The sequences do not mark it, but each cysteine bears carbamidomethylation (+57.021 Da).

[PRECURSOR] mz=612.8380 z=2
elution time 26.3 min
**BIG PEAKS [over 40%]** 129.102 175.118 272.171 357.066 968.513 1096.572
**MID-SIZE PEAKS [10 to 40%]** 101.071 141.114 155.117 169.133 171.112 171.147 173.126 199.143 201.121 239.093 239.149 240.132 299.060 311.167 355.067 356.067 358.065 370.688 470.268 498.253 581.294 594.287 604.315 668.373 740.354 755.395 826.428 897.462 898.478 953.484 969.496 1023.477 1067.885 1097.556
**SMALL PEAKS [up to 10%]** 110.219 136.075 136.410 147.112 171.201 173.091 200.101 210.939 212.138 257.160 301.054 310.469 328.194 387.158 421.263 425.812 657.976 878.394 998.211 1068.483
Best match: KQAAASGLPEPR (99%)
Theoretical neutral mass: 1223.6622 Da; Matched intensity: 44%; Bonds covered: 8 of 11; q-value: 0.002; Taxon: Marchantia polymorpha; Measured neutral mass: 1223.661 Da
Fragment annotation: y1 +R 175.118; y2 +P 272.171; y6 668.373; y7 +S 755.395; y8 +A 826.428; y9 +A 897.462; y10 +A 968.513; y11 +Q 1096.572; b2 +KQ 257.160; b3 +A 328.194; b5 +AA 470.268; b2-H2O 239.149; b2-NH3 240.132; b3-NH3 311.167; precursor-NH3++ 604.315; GL internal 171.112; QA internal 200.101; immonium Q 101.071

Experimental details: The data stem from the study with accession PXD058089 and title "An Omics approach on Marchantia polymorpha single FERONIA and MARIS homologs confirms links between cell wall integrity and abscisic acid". Source organism: Marchantia polymorpha. The sample: run type: fraction series; material: thallus with rhizoids; pooled conditions: Tak-1, Tak-2, Mpfer-1, Mpmri-1; extract: strong cation exchange fractionation; fraction: SCX fraction 7. Protein digestion was performed with trypsin. Which instrument and fragmentation? Q Exactive Plus and HCD.